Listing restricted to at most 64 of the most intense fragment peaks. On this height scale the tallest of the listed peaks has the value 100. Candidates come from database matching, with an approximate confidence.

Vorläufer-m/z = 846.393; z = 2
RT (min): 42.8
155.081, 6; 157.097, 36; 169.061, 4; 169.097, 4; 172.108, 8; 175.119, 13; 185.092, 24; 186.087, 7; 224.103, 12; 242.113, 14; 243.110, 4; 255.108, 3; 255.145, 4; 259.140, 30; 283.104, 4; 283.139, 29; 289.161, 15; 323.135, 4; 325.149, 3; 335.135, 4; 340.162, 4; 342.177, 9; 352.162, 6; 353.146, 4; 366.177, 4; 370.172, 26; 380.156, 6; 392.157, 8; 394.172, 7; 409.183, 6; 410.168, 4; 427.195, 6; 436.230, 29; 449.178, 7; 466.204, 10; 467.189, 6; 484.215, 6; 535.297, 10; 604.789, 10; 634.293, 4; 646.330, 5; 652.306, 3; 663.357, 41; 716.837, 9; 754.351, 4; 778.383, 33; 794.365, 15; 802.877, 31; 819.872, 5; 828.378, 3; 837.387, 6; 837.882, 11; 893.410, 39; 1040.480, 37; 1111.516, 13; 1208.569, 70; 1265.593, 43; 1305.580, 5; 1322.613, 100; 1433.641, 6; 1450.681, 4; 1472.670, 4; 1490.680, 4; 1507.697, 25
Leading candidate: SPGQGGPAFDDQVFNR
Confidence: 99%
Modified residues: none | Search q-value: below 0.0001 | Species: Frankia alni | Neutral mass: 1690.771 Da | Order taken from the database: none
Peaks accounted for: {"y12": 1322.613, "y10": 1208.569, "y11": 1265.593, "y5": 663.357, "y7": 893.410, "y8": 1040.480, "a2": 157.097, "y6": 778.383, "y15^2": 802.877, "y3": 436.230, "int(PGQ)": 283.139, "b4": 370.172, "y14": 1507.697, "b2": 185.092, "y15-17^2": 794.365, "y2": 289.161, "b3": 242.113, "y1": 175.119, "y9": 1111.516, "b3-18": 224.103, "precursor-17^2": 837.882, "y10^2": 604.789, "y4": 535.297, "b6-18": 466.204, "y13-18^2": 716.837, "a4": 342.177, "int(GQ)": 186.087, "b6": 484.215, "b4-18": 352.162, "y13-17": 1433.641, "b5": 427.195, "precursor-18^2": 837.387, "b5-18": 409.183, "b6-17": 467.189, "int(PG)": 155.081, "y12-17": 1305.580, "y5-17": 646.330, "y14^2": 754.351, "y13": 1450.681, "b4-17": 353.146, "b8-18": 634.293, "int(GQG)": 243.110, "int(PGQG)": 340.162, "b5-17": 410.168, "int(PA)": 169.097, "b8": 652.306}

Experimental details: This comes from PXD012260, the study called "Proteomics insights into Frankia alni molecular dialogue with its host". Organism of origin: Frankia alni ACN14a. Sample conditions: strain: ACN14a. Protease used: trypsin. Instrument for these spectra: Q Exactive.